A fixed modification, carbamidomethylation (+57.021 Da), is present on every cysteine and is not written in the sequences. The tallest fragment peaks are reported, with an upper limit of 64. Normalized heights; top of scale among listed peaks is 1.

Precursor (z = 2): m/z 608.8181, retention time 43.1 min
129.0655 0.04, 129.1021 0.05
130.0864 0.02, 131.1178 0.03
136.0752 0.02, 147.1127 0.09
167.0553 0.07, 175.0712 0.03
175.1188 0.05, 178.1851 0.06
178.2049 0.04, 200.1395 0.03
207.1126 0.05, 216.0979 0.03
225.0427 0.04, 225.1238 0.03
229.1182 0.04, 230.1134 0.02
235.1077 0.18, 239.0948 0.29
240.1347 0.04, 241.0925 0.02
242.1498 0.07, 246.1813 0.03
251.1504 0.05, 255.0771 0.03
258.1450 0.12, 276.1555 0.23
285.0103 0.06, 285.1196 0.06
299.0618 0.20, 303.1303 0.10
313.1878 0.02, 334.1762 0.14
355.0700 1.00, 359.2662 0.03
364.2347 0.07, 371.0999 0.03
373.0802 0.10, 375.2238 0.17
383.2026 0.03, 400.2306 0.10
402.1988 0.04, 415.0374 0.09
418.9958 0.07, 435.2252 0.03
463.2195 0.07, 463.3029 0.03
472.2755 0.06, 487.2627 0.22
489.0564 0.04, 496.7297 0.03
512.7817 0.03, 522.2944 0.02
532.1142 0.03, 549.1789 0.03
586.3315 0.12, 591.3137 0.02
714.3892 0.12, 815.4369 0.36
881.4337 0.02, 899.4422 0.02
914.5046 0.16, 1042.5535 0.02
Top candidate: SSQVTQVSPQR, probability 0.99
Elemental formula: C49H85N17O19
Theoretical neutral mass: 1215.6208 Da
Precursor error: +0.7 ppm
Matched intensity: 26%
Bonds covered: 8 of 10
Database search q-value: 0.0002
Protein: Integrin beta-3 (ITGB3, P05106)
Measured neutral mass: 1215.622 Da
Residues the ladder does not order: P9-Q10
Marked peaks:
129.0655 0.04 = unassigned, 129.1021 0.05 = unassigned
130.0864 0.02 = unassigned, 131.1178 0.03 = unassigned
136.0752 0.02 = unassigned, 147.1127 0.09 = unassigned
167.0553 0.07 = unassigned, 175.0712 0.03 = b2
175.1188 0.05 = y1, 178.1851 0.06 = unassigned
178.2049 0.04 = unassigned, 200.1395 0.03 = unassigned
207.1126 0.05 = unassigned, 216.0979 0.03 = unassigned
225.0427 0.04 = unassigned, 225.1238 0.03 = unassigned
229.1182 0.04 = unassigned, 230.1134 0.02 = unassigned
235.1077 0.18 = unassigned, 239.0948 0.29 = unassigned
240.1347 0.04 = unassigned, 241.0925 0.02 = unassigned
242.1498 0.07 = unassigned, 246.1813 0.03 = unassigned
251.1504 0.05 = unassigned, 255.0771 0.03 = unassigned
258.1450 0.12 = unassigned, 276.1555 0.23 = unassigned
285.0103 0.06 = unassigned, 285.1196 0.06 = b3-H2O
299.0618 0.20 = unassigned, 303.1303 0.10 = b3
313.1878 0.02 = unassigned, 334.1762 0.14 = unassigned
355.0700 1.00 = unassigned, 359.2662 0.03 = unassigned
364.2347 0.07 = unassigned, 371.0999 0.03 = unassigned
373.0802 0.10 = unassigned, 375.2238 0.17 = unassigned
383.2026 0.03 = y3-NH3, 400.2306 0.10 = y3
402.1988 0.04 = b4, 415.0374 0.09 = unassigned
418.9958 0.07 = unassigned, 435.2252 0.03 = unassigned
463.2195 0.07 = unassigned, 463.3029 0.03 = unassigned
472.2755 0.06 = unassigned, 487.2627 0.22 = y4
489.0564 0.04 = unassigned, 496.7297 0.03 = unassigned
512.7817 0.03 = y9-H2O^2, 522.2944 0.02 = unassigned
532.1142 0.03 = unassigned, 549.1789 0.03 = unassigned
586.3315 0.12 = y5, 591.3137 0.02 = unassigned
714.3892 0.12 = y6, 815.4369 0.36 = y7
881.4337 0.02 = unassigned, 899.4422 0.02 = unassigned
914.5046 0.16 = y8, 1042.5535 0.02 = unassigned

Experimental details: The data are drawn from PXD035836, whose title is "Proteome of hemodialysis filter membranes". The sample was prepared from Homo sapiens. Sample details: material: hemodialysis membrane eluate; clinical group: end stage renal disease; treatment: hemodialysis; extract: chaotropic buffer elution; method: Orbitrap Fusion Lumos. The digest was prepared with trypsin. The technique used to fragment the peptides was HCD.